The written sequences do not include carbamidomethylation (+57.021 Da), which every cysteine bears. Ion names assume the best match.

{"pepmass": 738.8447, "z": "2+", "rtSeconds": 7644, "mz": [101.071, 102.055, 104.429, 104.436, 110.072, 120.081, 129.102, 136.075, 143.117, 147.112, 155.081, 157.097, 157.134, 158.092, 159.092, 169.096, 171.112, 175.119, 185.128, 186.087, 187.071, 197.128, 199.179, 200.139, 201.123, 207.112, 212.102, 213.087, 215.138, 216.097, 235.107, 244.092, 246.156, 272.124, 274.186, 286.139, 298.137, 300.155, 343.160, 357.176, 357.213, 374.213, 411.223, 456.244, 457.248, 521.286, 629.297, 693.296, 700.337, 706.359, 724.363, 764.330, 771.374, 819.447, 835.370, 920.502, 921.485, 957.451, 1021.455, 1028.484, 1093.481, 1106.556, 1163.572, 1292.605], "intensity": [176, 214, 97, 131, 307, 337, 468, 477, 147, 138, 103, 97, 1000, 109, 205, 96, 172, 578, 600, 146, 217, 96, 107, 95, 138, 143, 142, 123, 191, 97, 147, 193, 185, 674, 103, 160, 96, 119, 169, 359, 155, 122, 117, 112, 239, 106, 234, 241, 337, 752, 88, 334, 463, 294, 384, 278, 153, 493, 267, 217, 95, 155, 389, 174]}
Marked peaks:
mz,ion
175.119,y1 +R
246.156,y2 +A
374.213,y3 +Q
693.296,y6 +GDM(+15.99)
764.330,y7 +A
835.370,y8 +A
1021.455,y9 +W
157.097,b2 +VG
272.124,b3 +D
456.244,b5 +LA
158.092,y1-NH3
457.248,y4-CH4SO
629.297,y6-CH4SO
700.337,y7-CH4SO
771.374,y8-CH4SO
957.451,y9-CH4SO
1028.484,y10-CH4SO
129.102,a2
244.092,int AGD
286.139,int GDL
300.155,int DLA
357.176,int GDLA
101.071,immonium Q
159.092,immonium W
Top candidate: VGDLAWAAGDM(+15.99)QAR
P(correct): 0.98
Modified residues: oxidation on M11
Error: -5.3 ppm
Bonds covered: 9 of 13
Precursor neutral mass: 1475.675 Da
Looks chimeric with: ALEGGETLGQFQAR (2+), giving b2 185.128, y4 521.286, y6 706.359, y7 819.447, y10 1106.556, y11 1163.572

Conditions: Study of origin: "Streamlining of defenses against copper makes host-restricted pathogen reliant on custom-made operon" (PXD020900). The analysed material came from Bordetella bronchiseptica. Sample details: material: cells; medium: Stainer-Scholte medium. Digestion protease: trypsin. Data were collected on Q Exactive.